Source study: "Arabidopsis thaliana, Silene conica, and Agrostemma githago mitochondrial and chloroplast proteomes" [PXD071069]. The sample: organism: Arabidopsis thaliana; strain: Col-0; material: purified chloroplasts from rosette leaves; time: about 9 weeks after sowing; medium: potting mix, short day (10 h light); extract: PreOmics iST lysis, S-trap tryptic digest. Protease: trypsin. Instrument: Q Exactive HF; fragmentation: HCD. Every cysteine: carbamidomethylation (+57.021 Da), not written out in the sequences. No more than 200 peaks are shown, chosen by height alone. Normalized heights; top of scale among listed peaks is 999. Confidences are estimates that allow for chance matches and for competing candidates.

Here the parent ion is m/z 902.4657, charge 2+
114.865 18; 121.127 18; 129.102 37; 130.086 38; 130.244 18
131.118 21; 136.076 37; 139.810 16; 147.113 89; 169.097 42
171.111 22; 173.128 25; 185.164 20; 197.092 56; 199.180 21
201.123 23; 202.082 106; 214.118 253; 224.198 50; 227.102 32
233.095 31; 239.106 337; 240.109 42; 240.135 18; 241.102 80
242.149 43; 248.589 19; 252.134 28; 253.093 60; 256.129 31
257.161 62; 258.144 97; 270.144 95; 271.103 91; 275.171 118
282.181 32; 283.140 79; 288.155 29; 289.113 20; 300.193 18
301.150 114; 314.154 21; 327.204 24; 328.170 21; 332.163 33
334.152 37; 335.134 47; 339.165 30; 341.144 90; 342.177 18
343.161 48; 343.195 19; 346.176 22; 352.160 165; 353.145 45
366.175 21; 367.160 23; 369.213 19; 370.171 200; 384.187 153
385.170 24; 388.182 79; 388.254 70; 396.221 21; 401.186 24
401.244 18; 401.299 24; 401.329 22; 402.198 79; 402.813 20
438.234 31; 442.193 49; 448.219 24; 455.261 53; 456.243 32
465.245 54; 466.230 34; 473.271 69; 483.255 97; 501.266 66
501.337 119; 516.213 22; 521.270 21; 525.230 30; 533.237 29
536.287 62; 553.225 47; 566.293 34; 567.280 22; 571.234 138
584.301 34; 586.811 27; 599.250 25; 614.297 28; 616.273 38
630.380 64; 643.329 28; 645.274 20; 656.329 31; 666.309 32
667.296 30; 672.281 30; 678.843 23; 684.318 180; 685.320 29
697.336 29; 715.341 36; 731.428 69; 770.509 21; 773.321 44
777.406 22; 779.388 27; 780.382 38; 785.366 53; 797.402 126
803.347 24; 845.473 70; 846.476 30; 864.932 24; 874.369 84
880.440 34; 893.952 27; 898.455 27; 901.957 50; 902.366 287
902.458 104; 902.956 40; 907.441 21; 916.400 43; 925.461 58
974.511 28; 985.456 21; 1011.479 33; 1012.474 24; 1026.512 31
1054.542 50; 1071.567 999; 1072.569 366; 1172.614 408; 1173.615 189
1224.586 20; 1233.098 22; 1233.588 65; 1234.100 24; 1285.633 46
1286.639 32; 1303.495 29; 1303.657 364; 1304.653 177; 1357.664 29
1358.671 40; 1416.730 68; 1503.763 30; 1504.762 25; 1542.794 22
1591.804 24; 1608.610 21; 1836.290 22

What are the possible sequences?
VNSSIMTPENTELIQK, probability 0.99

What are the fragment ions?
129.102 (y1-H2O) | 130.086 (y1-NH3) | 147.113 (y1) | 173.128 (int SI-CO) | 197.092 (b2-NH3) | 201.123 (int SI) | 202.082 (int NS) | 214.118 (b2) | 227.102 (int PE) | 233.095 (int MT) | 242.149 (int IQ) | 257.161 (y2-H2O) | 258.144 (y2-NH3) | 270.144 (int SSI-H2O) | 271.103 (int NSS-H2O) | 275.171 (y2) | 283.140 (b3-H2O) | 288.155 (int SSI) | 289.113 (int NSS) | 301.150 (b3) | 314.154 (int SIM-H2O) | 328.170 (int IMT-H2O) | 332.163 (int SIM) | 341.144 (int PEN) | 346.176 (int IMT) | 370.171 (b4-H2O) | 388.182 (b4) | 388.254 (y3) | 402.198 (int NSSI) | 442.193 (int TPEN) | 473.271 (a5) | 483.255 (b5-H2O) | 501.266 (b5) | 501.337 (y4) | 536.287 (y9²⁺) | 571.234 (int PENTE) | 586.811 (y10²⁺) | 614.297 (b6-H2O) | 630.380 (y5) | 643.329 (y11-H2O²⁺) | 684.318 (int PENTEL) | 685.320 (int PENTEL 13C) | 715.341 (b7-H2O) | 731.428 (y6) | 845.473 (y7) | 846.476 (y7 13C) | 893.952 (precursor-NH3²⁺) | 902.458 (precursor²⁺) | 902.956 (precursor²⁺ 13C) | 974.511 (y8) | 1054.542 (y9-NH3) | 1071.567 (y9) | 1072.569 (y9 13C) | 1172.614 (y10) | 1173.615 (y10 13C) | 1285.633 (y11-H2O) | 1286.639 (y11-H2O 13C) | 1303.657 (y11) | 1304.653 (y11 13C) | 1416.730 (y12) | 1503.763 (y13) | 1504.762 (y13 13C)

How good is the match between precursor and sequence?
theoretical_mz=902.4615; error=+4.7 ppm.

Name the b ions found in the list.
b2, b3, b4 and b5.

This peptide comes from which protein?
Protein TRIGALACTOSYLDIACYLGLYCEROL 2, chloroplastic (TGD2, Q9LTR2, Arabidopsis thaliana), residues 323 to 338.

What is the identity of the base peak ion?
The ion at m/z 1071.567 is y9, corresponding to the last 9 residues (PENTELIQK), charge 1+.